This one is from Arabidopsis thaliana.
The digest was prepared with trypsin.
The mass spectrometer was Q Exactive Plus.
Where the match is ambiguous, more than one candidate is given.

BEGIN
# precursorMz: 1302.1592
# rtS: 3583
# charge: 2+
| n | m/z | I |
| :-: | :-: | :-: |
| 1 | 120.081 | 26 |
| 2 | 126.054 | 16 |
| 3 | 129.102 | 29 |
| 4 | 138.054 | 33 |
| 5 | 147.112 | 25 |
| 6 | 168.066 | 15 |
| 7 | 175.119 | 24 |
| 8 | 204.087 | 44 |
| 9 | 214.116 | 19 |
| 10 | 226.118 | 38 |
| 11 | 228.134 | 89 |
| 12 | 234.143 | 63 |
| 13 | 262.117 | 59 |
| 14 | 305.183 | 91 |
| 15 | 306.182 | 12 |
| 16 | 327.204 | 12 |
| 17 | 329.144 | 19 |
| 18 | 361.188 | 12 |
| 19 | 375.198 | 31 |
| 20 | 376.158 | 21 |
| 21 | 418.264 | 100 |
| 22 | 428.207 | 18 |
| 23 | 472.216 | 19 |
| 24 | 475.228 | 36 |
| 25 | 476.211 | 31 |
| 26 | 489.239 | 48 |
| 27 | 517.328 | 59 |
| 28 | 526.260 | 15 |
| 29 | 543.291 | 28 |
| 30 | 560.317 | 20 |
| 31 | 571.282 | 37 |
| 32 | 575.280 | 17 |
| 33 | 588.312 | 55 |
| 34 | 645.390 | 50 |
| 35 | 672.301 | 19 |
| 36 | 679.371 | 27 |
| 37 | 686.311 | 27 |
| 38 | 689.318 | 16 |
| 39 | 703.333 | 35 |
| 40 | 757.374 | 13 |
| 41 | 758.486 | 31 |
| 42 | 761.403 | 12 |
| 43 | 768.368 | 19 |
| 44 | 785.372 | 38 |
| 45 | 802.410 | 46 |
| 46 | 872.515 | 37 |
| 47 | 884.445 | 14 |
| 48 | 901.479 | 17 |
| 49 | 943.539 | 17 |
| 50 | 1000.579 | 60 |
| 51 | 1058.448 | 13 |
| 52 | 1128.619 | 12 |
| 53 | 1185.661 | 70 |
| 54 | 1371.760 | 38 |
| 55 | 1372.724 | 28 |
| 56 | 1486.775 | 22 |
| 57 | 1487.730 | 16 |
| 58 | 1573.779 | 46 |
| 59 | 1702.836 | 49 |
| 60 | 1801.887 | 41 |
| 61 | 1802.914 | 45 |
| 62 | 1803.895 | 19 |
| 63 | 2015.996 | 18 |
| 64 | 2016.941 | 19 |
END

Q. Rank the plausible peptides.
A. LNFNVDVVESDWGQGANLQVLASK (99%)

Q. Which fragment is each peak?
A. y1 (147.11), y2 (234.14), y3 (305.18), y4 (418.26), y5 (517.33), y6 (645.39), y7 (758.49), y8 (872.52), y9 (943.54), y10 (1000.58), y11 (1128.62), y12 (1185.66), y13 (1371.76), y14 (1486.78), y15 (1573.78), y16 (1702.84), y17 (1801.89), y19 (2016.00), b2 (228.13), b3 (375.20), b4 (489.24), b5 (588.31), b6 (703.33), b7 (802.41), b8 (901.48), y1-H2O (129.10), b4-NH3 (472.22), b5-NH3 (571.28), b6-NH3 (686.31), b7-NH3 (785.37), b8-NH3 (884.45), a5 (560.32), int. NV (214.12), int. NF (262.12), int. NVD (329.14), int. FNV (361.19), int. NFN (376.16), int. NFNV (475.23), int. FNVD (476.21), imm. F (120.08)

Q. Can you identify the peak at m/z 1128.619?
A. m/z 1128.619 is labelled y11, which refers to the last 11 residues (QGANLQVLASK), charge 1+.

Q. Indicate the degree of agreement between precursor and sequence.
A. Theoretical m/z 1302.1586; mass error +0.4 ppm.

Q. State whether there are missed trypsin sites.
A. None present.

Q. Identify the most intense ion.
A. Peak m/z 418.264 -> y4: the last 4 residues (LASK), charge 1+.